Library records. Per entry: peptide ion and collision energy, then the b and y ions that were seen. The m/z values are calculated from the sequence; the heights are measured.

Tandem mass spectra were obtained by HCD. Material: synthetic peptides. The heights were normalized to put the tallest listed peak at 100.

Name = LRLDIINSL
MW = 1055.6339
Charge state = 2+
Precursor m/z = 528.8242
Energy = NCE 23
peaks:
132.102 = 15 y1+, 219.134 = 62 y2+, 270.192 = 4 b2+, 333.177 = 26 y3+, 362.739 = 6 b6++, 419.761 = 23 b7++, 446.261 = 5 y4+, 463.277 = 40 b8++,
498.303 = 9 b4+, 611.388 = 52 b5+, 724.472 = 100 b6+, 838.515 = 79 b7+, 925.547 = 26 b8+, 943.557 = 1 y8+

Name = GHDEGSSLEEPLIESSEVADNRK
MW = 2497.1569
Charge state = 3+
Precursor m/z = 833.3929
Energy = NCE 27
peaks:
195.088 = 100 b2+, 310.115 = 33 b3+, 417.257 = 42 y3+, 439.157 = 25 b4+, 496.179 = 8 b5+, 503.252 = 17 y9++, 521.210 = 8 b10++, 532.284 = 17 y4+,
567.773 = 17 y10++, 569.736 = 42 b11++, 583.211 = 17 b6+, 603.321 = 33 y5+, 624.315 = 17 y11++, 626.278 = 25 b12++, 670.243 = 8 b7+, 682.820 = 17 b13++,
702.389 = 33 y6+, 729.383 = 75 y13++, 747.341 = 17 b14++, 783.327 = 25 b8+, 793.905 = 17 y14++, 831.432 = 25 y7+, 858.426 = 25 y15++, 912.369 = 25 b9+,
914.968 = 17 y16++, 918.464 = 33 y8+, 958.484 = 33 y17++, 1002.000 = 17 y18++, 1005.496 = 50 y9+, 1030.511 = 50 y19++, 1041.412 = 75 b10+, 1095.032 = 33 y20++,
1134.539 = 75 y10+, 1152.546 = 100 y21++, 1247.623 = 25 y11+, 1251.549 = 42 b12+, 1457.759 = 25 y13+

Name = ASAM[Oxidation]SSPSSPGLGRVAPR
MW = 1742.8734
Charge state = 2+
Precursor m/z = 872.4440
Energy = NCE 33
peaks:
159.076 = 7 b2+, 175.119 = 34 y1+, 230.114 = 16 b3+, 272.172 = 53 y2+, 343.209 = 42 y3+, 377.149 = 32 b4+, 442.277 = 27 y4+, 461.783 = 38 y9++,
464.181 = 8 b5+, 505.299 = 27 y10++, 551.213 = 7 b6+, 597.341 = 100 y12++, 640.857 = 64 y13++, 684.373 = 52 y14++, 793.409 = 10 y16++, 922.558 = 36 y9+,
1096.622 = 5 y11+, 1193.675 = 49 y12+, 1367.739 = 7 y14+

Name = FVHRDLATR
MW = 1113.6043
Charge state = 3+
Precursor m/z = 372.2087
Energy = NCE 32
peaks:
175.119 = 19 y1+, 247.144 = 2 b2+, 276.167 = 5 y2+, 328.169 = 2 b5++, 347.204 = 9 y3+, 366.212 = 13 y6++, 434.741 = 100 y7++, 460.288 = 15 y4+,
484.275 = 42 y8++, 575.315 = 14 y5+, 655.331 = 1 b5+

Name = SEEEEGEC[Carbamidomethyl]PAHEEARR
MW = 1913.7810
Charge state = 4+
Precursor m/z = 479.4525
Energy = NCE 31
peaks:
175.119 = 6 y1+, 201.632 = 8 y3++, 217.082 = 32 b2+, 322.502 = 7 y8+++, 330.675 = 2 y5++, 346.124 = 5 b3+, 375.845 = 12 y9+++, 399.204 = 12 y6++,
402.257 = 2 y3+, 434.723 = 8 y7++, 437.867 = 6 y11+++, 483.249 = 100 y8++, 563.265 = 48 y9++, 627.786 = 10 y10++, 656.297 = 52 y11++, 720.818 = 24 y12++,
785.339 = 3 y13++

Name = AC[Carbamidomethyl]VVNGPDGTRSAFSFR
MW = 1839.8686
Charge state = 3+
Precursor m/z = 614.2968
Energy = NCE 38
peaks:
175.119 = 43 y1+, 232.075 = 72 b2+, 322.187 = 2 y2+, 331.143 = 18 b3+, 409.219 = 5 y3+, 514.767 = 100 y9++, 556.288 = 6 y4+, 572.281 = 2 y10++,
620.807 = 6 y11++, 627.325 = 10 y5+, 649.318 = 31 y12++, 698.329 = 12 b7+, 706.339 = 59 y13++, 714.357 = 18 y6+, 755.873 = 65 y14++, 805.408 = 42 y15++,
885.423 = 2 y16++

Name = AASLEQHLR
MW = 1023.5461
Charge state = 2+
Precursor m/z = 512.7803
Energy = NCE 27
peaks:
143.081 = 22 b2+, 175.119 = 13 y1+, 230.114 = 22 b3+, 288.203 = 12 y2+, 341.685 = 5 y5++, 343.198 = 3 b4+, 398.227 = 22 y6++, 425.262 = 20 y3+,
441.743 = 100 y7++, 472.240 = 4 b5+, 477.262 = 34 y8++, 553.320 = 32 y4+, 600.299 = 2 b6+, 682.363 = 60 y5+, 737.358 = 5 b7+, 795.447 = 20 y6+,
850.442 = 6 b8+, 882.479 = 49 y7+, 953.516 = 2 y8+